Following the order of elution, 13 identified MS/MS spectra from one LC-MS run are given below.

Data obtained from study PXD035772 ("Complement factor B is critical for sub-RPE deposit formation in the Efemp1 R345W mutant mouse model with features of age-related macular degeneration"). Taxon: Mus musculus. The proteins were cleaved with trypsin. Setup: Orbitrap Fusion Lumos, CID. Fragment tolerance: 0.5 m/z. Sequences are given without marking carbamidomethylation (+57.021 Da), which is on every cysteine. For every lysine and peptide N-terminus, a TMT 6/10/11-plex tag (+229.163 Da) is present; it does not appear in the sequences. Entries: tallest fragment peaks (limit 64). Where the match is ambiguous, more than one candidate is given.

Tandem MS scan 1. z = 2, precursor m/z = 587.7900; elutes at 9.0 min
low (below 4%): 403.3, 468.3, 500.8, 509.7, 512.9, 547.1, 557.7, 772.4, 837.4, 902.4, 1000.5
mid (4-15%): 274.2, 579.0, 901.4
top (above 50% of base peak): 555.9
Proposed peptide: EHM[+15.9949]EEVR
How sure: 90%
Mods: oxidation on M3 | Order not fixed by the main ion series: E1-E4
Explained peaks:
y2 274.2
y3 403.3
parent-18(2+) 579.0
b4 772.4
b5 901.4
b5 M+1 902.4
b6 1000.5

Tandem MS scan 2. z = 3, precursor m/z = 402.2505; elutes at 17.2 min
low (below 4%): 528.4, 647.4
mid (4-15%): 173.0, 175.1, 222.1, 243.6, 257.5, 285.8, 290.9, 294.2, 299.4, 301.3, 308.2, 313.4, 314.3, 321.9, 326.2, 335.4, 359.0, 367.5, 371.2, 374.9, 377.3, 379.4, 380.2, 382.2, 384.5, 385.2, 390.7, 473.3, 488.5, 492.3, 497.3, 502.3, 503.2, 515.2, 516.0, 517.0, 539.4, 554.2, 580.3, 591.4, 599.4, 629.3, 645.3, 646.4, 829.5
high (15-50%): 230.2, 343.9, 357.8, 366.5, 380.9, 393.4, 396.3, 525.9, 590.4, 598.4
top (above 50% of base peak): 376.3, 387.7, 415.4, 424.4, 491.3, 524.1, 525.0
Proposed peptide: RGATVDK
How sure: 98%
Mods: only the fixed ones | Order not fixed by the main ion series: R1-T4
Explained peaks:
b4(2+) 308.2
b5(2+) 357.8
y1 376.3
y1 M+1 377.3
parent-18(3+) 396.3
b6(2+) or a2 415.4
y2-18 473.3
y2 491.3
y2 M+1 492.3
b3-17 497.3
y3 590.4
y3 M+1 591.4
b6 829.5

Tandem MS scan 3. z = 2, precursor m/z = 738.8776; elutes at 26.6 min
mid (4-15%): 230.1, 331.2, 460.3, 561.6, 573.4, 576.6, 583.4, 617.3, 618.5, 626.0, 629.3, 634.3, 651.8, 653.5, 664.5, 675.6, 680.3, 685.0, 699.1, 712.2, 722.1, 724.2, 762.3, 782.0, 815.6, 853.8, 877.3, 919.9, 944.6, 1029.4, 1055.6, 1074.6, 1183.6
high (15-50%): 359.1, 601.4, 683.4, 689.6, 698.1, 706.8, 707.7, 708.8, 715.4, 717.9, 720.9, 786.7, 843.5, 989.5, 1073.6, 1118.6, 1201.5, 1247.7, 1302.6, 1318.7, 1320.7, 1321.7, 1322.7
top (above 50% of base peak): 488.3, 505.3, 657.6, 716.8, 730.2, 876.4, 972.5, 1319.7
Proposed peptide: EELNQETQTR
How sure: 99%
Mods: only the fixed ones | Order not fixed by the main ion series: none
Explained peaks:
a1 331.2
b1 359.1
a2 460.3
b2 488.3
y4 505.3
a3 573.4
b3-18 583.4
b3 601.4
y5-17 617.3
y5 634.3
b4 715.4
parent-18(2+) 730.2
y6 762.3
b5 843.5
y7 876.4
y7 M+1 877.3
b6 972.5
y8 989.5
b7-18 1055.6
b7 1073.6
b7 M+1 1074.6
y9 1118.6
b8-18 1183.6
b8 1201.5
b9 1302.6

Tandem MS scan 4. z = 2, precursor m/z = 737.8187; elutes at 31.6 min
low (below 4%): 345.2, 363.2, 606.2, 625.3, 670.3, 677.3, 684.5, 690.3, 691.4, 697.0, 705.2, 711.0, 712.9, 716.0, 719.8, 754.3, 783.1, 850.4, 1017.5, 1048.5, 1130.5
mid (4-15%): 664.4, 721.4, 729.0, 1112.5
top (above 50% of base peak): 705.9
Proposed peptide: DNFDEM[+15.9949]DTSR
How sure: 90%
Mods: oxidation on M6 | Order not fixed by the main ion series: D1-D4, M6-D7, T8-R10
Explained peaks:
y3 363.2
b4 721.4
parent-18(2+) 729.0
y6 754.3
b5 850.4
b7 1112.5

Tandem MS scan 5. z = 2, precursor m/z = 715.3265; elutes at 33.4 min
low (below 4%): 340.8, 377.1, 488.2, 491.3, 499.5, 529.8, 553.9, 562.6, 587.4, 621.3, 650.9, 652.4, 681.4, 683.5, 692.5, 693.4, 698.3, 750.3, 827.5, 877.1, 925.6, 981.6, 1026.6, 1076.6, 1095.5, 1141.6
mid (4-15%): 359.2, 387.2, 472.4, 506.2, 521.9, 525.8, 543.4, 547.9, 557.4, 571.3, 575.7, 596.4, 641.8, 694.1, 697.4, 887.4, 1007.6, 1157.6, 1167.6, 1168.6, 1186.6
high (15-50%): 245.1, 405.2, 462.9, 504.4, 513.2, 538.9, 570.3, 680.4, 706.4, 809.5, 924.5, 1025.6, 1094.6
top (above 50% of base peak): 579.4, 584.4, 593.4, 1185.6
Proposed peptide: ELAHEDTCPE
How sure: 99%
Mods: only the fixed ones | Order not fixed by the main ion series: none
Explained peaks:
y2 245.1
b1 359.2
y3-18 387.2
y3 405.2
b6(2+) 462.9
b2 472.4
y4-18 488.2
y4 506.2
b3 543.4
b8-18(2+) 584.4
b8(2+) 593.4
y5 621.3
b9(2+) 641.8
a4 652.4
b4 680.4
b4 M+1 681.4
parent-18(2+) 706.4
y6 750.3
b5 809.5
y7 887.4
b6 924.5
b6 M+1 925.6
b7-18 1007.6
b7 1025.6
b7 M+1 1026.6
a8 1157.6
b8-18 1167.6
b8-18 M+1 1168.6
b8 1185.6
b8 M+1 1186.6

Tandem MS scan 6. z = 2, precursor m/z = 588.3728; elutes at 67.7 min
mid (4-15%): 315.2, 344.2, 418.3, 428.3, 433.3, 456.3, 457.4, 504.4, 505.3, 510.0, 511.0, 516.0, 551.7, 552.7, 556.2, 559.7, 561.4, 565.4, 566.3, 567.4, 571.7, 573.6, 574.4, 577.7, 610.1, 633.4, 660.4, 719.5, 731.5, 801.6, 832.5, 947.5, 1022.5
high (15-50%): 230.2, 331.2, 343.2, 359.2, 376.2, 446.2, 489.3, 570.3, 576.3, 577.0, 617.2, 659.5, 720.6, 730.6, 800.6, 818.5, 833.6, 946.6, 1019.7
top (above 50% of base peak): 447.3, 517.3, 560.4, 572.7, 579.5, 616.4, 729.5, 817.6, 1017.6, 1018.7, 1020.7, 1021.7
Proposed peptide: ESAVIAK
How sure: 99%
Mods: only the fixed ones | Order not fixed by the main ion series: none
Explained peaks:
a1 331.2
b1 359.2
y1 376.2
a2 418.3
b2-18 428.3
b2 446.2
y2 447.3
a3 489.3
b3 517.3
y3 560.4
y3 M+1 561.4
parent-18(2+) 579.5
b4 616.4
b4 M+1 617.2
y4 659.5
y4 M+1 660.4
b5 729.5
b6 800.6
b6 M+1 801.6
y6 817.6
y6 M+1 818.5

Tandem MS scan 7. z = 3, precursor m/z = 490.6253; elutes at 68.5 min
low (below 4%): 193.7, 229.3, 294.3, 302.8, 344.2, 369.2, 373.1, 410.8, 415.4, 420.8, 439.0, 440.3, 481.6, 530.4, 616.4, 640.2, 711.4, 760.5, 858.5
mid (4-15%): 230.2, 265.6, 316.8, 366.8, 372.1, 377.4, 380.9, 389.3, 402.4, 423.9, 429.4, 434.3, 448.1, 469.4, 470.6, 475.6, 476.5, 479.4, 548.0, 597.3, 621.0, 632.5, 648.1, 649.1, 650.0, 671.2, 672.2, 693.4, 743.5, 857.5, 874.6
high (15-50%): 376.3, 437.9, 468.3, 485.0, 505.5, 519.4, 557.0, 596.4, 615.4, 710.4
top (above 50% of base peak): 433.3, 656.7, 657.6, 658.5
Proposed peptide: RVFQNYGK
How sure: 99%
Mods: only the fixed ones | Order not fixed by the main ion series: V2-F3
Explained peaks:
b1(2+) 193.7
b3(2+) 316.8
y1 376.3
y1 M+1 377.4
b4(2+) 380.9
y2 433.3
y2 M+1 434.3
b5(2+) 437.9
b2-17 468.3
b2-17 M+1 469.4
parent-18(3+) 485.0
b6(2+) 519.4
b7(2+) 548.0
y3 596.4
y3 M+1 597.3
b3-17 615.4
b3-17 M+1 616.4
b3 632.5
y4-17 693.4
y4 710.4
y4 M+1 711.4
b4-17 743.5
b4 760.5
b5-17 857.5
b5-17 M+1 858.5
b5 874.6

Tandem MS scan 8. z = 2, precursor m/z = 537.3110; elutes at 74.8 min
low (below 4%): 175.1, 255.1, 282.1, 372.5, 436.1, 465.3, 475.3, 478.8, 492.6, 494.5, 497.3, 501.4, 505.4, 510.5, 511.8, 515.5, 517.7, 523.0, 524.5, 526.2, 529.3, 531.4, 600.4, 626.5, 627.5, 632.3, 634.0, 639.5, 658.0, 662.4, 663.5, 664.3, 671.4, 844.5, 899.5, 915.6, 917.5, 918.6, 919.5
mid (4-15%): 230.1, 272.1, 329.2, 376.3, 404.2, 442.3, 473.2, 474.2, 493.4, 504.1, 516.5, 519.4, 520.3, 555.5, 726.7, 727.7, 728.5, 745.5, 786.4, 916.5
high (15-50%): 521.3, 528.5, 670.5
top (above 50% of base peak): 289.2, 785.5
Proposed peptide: VILDGGDR
How sure: 99%
Mods: only the fixed ones | Order not fixed by the main ion series: G5-D7
Explained peaks:
y1 175.1
y2-18 272.1
y4 404.2
b2 442.3
y5 519.4
parent-18(2+) 528.5
b3 555.5
y6 632.3
b4 670.5
b4 M+1 671.4
y7 745.5
b7 899.5

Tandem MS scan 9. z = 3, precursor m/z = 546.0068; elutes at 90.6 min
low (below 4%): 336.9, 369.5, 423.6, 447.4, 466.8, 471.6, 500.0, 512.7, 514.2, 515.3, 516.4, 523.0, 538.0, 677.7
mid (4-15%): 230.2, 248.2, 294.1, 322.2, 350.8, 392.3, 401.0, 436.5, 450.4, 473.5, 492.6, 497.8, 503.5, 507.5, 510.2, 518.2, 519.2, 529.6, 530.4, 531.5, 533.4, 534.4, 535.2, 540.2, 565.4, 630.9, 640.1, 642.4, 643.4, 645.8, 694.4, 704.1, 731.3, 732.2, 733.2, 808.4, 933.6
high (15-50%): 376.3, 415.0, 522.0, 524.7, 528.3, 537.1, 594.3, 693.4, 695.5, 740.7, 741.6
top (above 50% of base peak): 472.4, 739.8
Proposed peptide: KLQDVSMK
How sure: 99%
Mods: only the fixed ones | Order not fixed by the main ion series: K1-Q3
Explained peaks:
y1 376.3
b3(2+) 415.0
b4(2+) 472.4
b5(2+) 522.0
parent-18(3+) 540.2
b6(2+) 565.4
y3 594.3
b7(2+) 630.9
y4 693.4
y4 M+1 694.4
y5 808.4

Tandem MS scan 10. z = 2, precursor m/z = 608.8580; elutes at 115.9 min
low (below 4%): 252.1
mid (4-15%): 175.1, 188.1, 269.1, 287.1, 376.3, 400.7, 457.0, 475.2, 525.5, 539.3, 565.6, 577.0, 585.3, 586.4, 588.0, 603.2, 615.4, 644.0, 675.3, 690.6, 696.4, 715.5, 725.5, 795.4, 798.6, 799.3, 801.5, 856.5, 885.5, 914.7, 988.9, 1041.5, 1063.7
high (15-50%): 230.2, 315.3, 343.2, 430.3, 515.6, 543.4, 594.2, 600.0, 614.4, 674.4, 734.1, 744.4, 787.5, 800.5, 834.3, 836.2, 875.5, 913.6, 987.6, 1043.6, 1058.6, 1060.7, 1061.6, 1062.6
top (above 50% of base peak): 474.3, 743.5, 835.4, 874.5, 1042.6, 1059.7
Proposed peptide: ISIAEGIER
How sure: 99%
Mods: only the fixed ones | Order not fixed by the main ion series: none
Explained peaks:
y1 175.1
y2-17 287.1
a1 315.3
b1 343.2
b2 430.3
y4 474.3
y4 M+1 475.2
b3-18 525.5
b3 543.4
y5-18 585.3
parent-18(2+) 600.0
y5 603.2
b4 614.4
b4 M+1 615.4
y6 674.4
y6 M+1 675.3
a5 715.5
b5-18 725.5
b5 743.5
b5 M+1 744.4
y7 787.5
b6 800.5
b6 M+1 801.5
y8-18 856.5
y8 874.5
y8 M+1 875.5
a7 885.5
b7 913.6
b7 M+1 914.7
b8 1042.6
b8 M+1 1043.6

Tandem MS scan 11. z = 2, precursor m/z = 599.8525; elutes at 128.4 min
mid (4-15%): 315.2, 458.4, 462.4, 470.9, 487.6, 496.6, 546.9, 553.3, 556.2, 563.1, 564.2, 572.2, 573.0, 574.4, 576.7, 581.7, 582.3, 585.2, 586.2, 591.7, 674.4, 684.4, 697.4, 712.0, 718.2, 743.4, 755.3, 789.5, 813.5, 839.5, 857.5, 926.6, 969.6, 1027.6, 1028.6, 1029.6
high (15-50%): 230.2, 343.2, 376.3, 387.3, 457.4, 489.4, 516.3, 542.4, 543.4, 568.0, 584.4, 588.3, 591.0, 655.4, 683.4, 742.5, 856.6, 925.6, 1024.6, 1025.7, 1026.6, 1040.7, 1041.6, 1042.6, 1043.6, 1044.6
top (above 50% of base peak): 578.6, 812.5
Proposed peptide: LNPEELVR
How sure: 98%
Mods: only the fixed ones | Order not fixed by the main ion series: P3-E4
Explained peaks:
a1 315.2
b1 343.2
y3 387.3
b2 457.4
b2 M+1 458.4
y4 516.3
parent-18(2+) 591.0
b4 683.4
b4 M+1 684.4
y6 742.5
y6 M+1 743.4
b5 812.5
b5 M+1 813.5
y7-17 839.5
y7 856.6
y7 M+1 857.5
b6 925.6
b6 M+1 926.6
b7 1024.6

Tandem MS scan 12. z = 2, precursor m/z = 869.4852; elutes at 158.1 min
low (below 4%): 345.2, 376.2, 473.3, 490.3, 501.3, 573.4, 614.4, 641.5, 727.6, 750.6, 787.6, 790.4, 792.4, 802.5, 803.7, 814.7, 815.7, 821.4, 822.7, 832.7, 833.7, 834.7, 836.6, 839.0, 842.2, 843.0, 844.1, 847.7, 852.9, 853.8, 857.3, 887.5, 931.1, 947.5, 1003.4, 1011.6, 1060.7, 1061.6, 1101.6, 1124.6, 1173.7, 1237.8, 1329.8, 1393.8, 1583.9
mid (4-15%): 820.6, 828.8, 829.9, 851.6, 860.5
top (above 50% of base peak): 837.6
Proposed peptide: DGVILCTLM[+15.9949]NK
How sure: 99%
Mods: oxidation on M9 | Order not fixed by the main ion series: G2-V3, T7-K11
Explained peaks:
b3 501.3
b4 614.4
b5 727.6
y5 851.6
parent-18(2+) 860.5
b6 887.5
y6 1011.6
y7 1124.6
y8 1237.8
y10 1393.8

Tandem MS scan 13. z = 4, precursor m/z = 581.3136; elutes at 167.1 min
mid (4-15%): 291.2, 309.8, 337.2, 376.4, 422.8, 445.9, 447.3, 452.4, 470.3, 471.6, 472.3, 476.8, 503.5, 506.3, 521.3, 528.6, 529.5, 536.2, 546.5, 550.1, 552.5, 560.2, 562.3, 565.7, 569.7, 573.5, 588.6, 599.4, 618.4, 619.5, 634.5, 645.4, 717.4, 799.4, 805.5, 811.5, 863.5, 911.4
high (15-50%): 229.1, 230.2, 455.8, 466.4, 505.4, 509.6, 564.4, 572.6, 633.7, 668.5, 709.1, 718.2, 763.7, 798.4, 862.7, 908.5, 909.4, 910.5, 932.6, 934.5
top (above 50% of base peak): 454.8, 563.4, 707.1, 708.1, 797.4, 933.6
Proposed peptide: FGSFEIFKPPDEHTGR
How sure: 99%
Mods: only the fixed ones | Order not fixed by the main ion series: F1-S3, P10-D11, H13-R16
Explained peaks:
y9(3+) 422.8
y8(2+) 454.8
y4 470.3
y11(3+) 509.6
b3 521.3
y12-18(3+) 546.5
y5 599.4
y9(2+) 633.7
b4 668.5
y10(2+) 707.1
b8(2+) 708.1
y11(2+) 763.7
b5 797.4
b5 M+1 798.4
y7 811.5
b11(2+) 862.7
y8 908.5
y8 M+1 909.4